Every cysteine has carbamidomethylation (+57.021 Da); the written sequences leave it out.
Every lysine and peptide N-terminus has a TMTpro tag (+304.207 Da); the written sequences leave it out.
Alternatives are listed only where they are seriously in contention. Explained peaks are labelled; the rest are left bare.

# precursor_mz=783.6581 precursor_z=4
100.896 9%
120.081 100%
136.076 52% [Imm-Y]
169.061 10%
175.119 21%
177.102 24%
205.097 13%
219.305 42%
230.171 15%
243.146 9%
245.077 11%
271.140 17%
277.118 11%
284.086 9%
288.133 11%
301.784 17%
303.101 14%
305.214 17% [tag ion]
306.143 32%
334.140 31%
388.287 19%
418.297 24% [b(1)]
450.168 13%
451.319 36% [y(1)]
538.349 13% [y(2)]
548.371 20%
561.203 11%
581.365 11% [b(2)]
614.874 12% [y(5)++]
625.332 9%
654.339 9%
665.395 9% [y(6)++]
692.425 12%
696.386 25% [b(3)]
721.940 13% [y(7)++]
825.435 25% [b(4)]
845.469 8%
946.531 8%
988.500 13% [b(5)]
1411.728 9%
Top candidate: IYDEYNDEDVELTKEESK, probability 99%
Modified residues: only the fixed ones
Share of listed intensity explained: 33%
Bond coverage: 10 of 17
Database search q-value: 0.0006
Order not shown by the fragments: N6-E11, K14-E16

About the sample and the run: Organism of origin: Arabidopsis thaliana. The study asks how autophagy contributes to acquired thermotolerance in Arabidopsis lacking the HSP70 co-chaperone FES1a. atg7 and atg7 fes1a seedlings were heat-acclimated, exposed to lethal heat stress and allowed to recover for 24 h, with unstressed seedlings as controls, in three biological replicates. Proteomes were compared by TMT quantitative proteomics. Experimental condition: material: seedlings; medium: MS solid medium. Proteins were subjected to digestion with trypsin. Acquisition details: instrument Q Exactive HF, fragmentation HCD.